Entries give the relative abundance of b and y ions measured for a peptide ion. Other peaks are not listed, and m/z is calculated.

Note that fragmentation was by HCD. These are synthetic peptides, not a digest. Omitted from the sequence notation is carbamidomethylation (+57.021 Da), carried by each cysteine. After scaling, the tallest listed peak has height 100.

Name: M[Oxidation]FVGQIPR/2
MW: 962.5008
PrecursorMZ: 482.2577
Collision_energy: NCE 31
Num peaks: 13
175.119 15 y1
257.161 1 y4++
272.172 31 y2
295.111 31 b2
335.206 1 y6++
385.256 7 y3
394.180 28 b3
451.201 1 b4
513.314 7 y4
570.336 100 y5
669.404 63 y6
789.396 1 b7
816.473 14 y7

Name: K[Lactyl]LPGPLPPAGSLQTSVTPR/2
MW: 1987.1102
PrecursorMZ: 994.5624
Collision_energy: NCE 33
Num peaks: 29
175.119 6 y1
272.172 2 y2
314.207 6 b2
373.219 2 y3
411.260 3 b3
468.282 1 b4
472.284 1 b9++
472.288 1 y4
559.320 1 y5
565.334 4 b5
607.330 5 y12++
655.857 67 y13++
660.367 1 y6
678.419 5 b6
712.399 1 y14++
788.426 1 y7
789.436 2 y16++
837.962 29 y17++
894.504 2 y18++
901.510 2 y8
988.542 2 y9
1045.564 6 y10
1116.601 3 y11
1213.654 22 y12
1310.706 100 y13
1423.790 3 y14
1520.843 6 y15
1577.865 5 y16
1674.917 15 y17

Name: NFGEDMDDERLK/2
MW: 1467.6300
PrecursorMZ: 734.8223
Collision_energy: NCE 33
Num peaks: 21
147.113 6 y1
260.197 4 y2
262.119 35 b2
319.140 12 b3
416.298 9 y3
448.183 2 b4
453.721 6 y7++
511.235 5 y8++
545.341 37 y4
563.210 2 b5
575.756 4 y9++
604.267 20 y10++
660.367 24 y5
677.801 18 y11++
775.394 29 y6
906.435 35 y7
1021.462 43 y8
1150.505 19 y9
1207.526 100 y10
1322.532 1 b11
1354.594 2 y11

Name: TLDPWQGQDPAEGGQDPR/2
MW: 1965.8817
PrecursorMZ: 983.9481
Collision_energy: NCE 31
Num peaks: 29
175.119 7 y1
215.139 2 b2
272.172 100 y2
330.166 7 b3
387.199 2 y3
427.219 2 b4
463.720 2 y9++
572.279 2 y5
613.298 1 b5
629.300 14 y6
741.357 8 b6
758.343 4 y7
770.842 2 y14++
798.378 2 b7
819.369 11 y15++
876.882 2 y16++
926.433 33 y9
926.437 33 b8
933.424 1 y17++
1041.460 8 y10
1041.464 8 b9
1138.516 1 b10
1169.518 4 y11
1209.553 1 b11
1226.540 22 y12
1338.596 7 b12
1354.598 4 y13
1540.677 1 y14
1637.730 1 y15

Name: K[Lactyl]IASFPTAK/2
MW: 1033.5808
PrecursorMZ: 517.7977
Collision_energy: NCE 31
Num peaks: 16
147.113 19 y1
218.150 7 y2
314.207 18 b2
319.198 3 y3
358.703 1 b6++
361.198 1 y7++
385.245 10 b3
409.226 1 b7++
416.250 42 y4
472.277 2 b4
563.319 9 y5
650.351 16 y6
716.398 1 b6
721.388 100 y7
834.472 16 y8
888.483 1 b8

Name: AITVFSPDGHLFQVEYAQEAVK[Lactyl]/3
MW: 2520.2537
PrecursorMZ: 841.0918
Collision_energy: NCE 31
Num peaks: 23
110.071 4 y1++
185.128 100 b2
286.176 99 b3
385.245 4 b4
505.245 2 y8++
554.780 3 y9++
817.415 22 y13++
845.925 32 y14++
903.439 20 y15++
951.965 63 y16++
995.481 31 y17++
1009.484 42 y8
1069.016 70 y18++
1108.552 44 y9
1118.550 14 y19++
1169.073 43 y20++
1236.611 21 y10
1285.658 2 b12
1383.679 18 y11
1496.763 21 y12
1512.785 3 b14
1633.822 2 y13
1641.827 2 b15

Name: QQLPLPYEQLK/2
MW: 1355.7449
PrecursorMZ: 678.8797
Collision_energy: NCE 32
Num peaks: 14
147.113 37 y1
257.124 59 b2
260.197 8 y2
370.208 37 b3
388.255 9 y3
389.211 6 y6++
445.753 1 y7++
467.261 1 b4
517.298 14 y4
550.821 1 y9++
777.414 100 y6
890.498 19 y7
987.551 86 y8
1100.635 23 y9

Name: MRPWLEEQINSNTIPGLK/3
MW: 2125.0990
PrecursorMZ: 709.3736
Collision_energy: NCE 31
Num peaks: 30
147.113 44 y1
260.197 8 y2
288.149 23 b2
317.218 9 y3
342.686 2 b5++
385.202 2 b3
407.207 6 b6++
414.271 100 y4
471.729 16 b7++
527.355 11 y5
535.758 10 b8++
571.281 5 b4
592.300 8 b9++
628.403 7 y6
684.365 27 b5
692.838 4 b11++
742.446 9 y7
800.383 4 b13++
813.408 31 b6
829.478 16 y8
919.986 2 y16++
942.450 23 b7
943.521 27 y9
1056.605 4 y10
1070.509 31 b8
1183.593 7 b9
1184.663 1 y11
1384.668 1 b11
1442.749 1 y13
1498.711 1 b12

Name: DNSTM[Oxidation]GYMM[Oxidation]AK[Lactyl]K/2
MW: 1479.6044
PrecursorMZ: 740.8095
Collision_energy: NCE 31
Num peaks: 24
147.113 69 y1
230.077 91 b2
317.109 18 b3
347.229 50 y2
418.157 4 b4
418.266 49 y3
430.206 2 y6++
458.717 3 y7++
532.235 15 y8++
565.192 1 b5
565.301 40 y4
582.759 9 y9++
622.214 1 b6
626.275 3 y10++
696.342 54 y5
785.277 3 b7
859.405 22 y6
916.318 1 b8
916.427 100 y7
1063.353 1 b9
1063.462 43 y8
1134.390 1 b10
1164.510 14 y9
1251.542 7 y10

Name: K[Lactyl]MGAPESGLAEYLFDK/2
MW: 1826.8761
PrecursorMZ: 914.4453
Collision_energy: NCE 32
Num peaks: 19
147.113 30 y1
262.140 11 y2
332.164 45 b2
389.185 100 b3
409.208 11 y3
460.222 22 b4
472.231 1 b9++
557.275 11 b5
685.356 3 y5
814.387 7 y15++
814.398 7 y6
885.435 18 y7
943.455 7 b9
1014.492 2 b10
1142.573 14 y10
1143.535 4 b11
1368.668 26 y12
1496.727 21 y14
1627.767 3 y15

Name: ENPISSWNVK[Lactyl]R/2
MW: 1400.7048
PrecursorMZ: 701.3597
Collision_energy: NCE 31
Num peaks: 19
175.119 40 y1
244.093 41 b2
341.146 13 b3
375.235 16 y2
431.233 1 y6++
454.230 4 b4
474.303 7 y3
474.749 1 y7++
541.262 1 b5
579.817 40 y9++
588.346 18 y4
628.294 1 b6
636.838 1 y10++
774.426 18 y5
861.458 31 y6
928.416 1 b8
948.490 100 y7
1061.574 15 y8
1158.627 25 y9